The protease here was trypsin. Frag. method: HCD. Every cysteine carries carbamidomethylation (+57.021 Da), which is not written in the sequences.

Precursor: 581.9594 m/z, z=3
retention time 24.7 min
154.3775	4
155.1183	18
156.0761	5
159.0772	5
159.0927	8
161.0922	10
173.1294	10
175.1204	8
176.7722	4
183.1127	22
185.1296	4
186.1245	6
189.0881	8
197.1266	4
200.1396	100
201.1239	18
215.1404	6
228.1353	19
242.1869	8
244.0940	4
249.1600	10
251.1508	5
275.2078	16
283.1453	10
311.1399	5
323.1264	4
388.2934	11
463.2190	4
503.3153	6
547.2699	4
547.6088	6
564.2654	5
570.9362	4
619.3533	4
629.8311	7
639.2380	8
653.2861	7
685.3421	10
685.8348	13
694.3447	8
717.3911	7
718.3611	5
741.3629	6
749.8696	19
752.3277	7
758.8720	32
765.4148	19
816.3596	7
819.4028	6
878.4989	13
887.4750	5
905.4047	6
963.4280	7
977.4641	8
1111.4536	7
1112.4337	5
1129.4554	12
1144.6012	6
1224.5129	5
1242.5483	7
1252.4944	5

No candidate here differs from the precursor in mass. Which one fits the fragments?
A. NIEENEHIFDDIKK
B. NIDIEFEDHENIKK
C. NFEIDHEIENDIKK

(A)

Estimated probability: 99%
Explained peaks: 275.2078 y2; 388.2934 y3; 503.3153 y4; 765.4148 y6; 878.4989 y7; 1144.6012 y9; 629.8311 y10^2; 694.3447 y11^2; 758.8720 y12^2; 228.1353 b2; 685.3421 y11-H2O^2; 685.8348 y11-NH3^2; 749.8696 y12-H2O^2; 1224.5129 b10-NH3; 200.1396 a2; 242.1869 internal IK; 244.0940 internal EN; 251.1508 internal HI